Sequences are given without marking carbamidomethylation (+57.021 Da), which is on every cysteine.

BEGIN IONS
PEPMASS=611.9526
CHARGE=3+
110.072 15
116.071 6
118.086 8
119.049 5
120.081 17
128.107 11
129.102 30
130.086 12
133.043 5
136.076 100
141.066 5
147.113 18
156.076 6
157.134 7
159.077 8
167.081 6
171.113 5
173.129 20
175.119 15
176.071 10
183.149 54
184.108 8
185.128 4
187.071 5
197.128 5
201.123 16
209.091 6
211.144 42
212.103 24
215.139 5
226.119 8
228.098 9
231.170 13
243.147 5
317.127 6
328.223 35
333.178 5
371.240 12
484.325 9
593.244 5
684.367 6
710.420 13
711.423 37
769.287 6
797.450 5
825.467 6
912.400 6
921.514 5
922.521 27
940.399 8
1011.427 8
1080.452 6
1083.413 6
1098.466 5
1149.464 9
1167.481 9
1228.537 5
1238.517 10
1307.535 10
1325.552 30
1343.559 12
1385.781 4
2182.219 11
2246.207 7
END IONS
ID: NKDN[Deamidated]HCGIASSASYPLV (75%); N[Deamidated]KDNHCGIASSASYPLV (15%)
The peaks do not settle the modification site.
From protein: Cathepsin L-like (LOC113506377, A0A7E5WWZ6)
Residues: 325-341
Observed mass: 1832.836 Da
Identified fragments (first sequence): {"immonium Y": 136.076, "y3": 328.223, "b13-H2O": 1325.552, "immonium H": 110.072, "y2": 231.170, "b13": 1343.559, "b12-H2O": 1238.517, "b11-H2O": 1167.481, "b4-H2O^2": 228.098, "b2-NH3": 226.119, "b9": 1011.427, "y1": 118.086, "b8": 940.399, "a8": 912.400, "b10-H2O": 1080.452, "b2": 243.147, "immonium C(cam)": 133.043, "b10": 1098.466, "b11^2": 593.244}

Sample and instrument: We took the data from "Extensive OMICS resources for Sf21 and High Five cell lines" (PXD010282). The study covers Spodoptera frugiperda and Trichoplusia ni. Experimental condition: strain: Sf21; material: cells; extract: tryptic peptides, high pH reversed-phase prefractionated; method: MaxQuant Andromeda peak list, HCD FTMS. Digested with trypsin. Peaks come from MaxQuant's processed lists, in which most multiply charged fragments are given as 1+.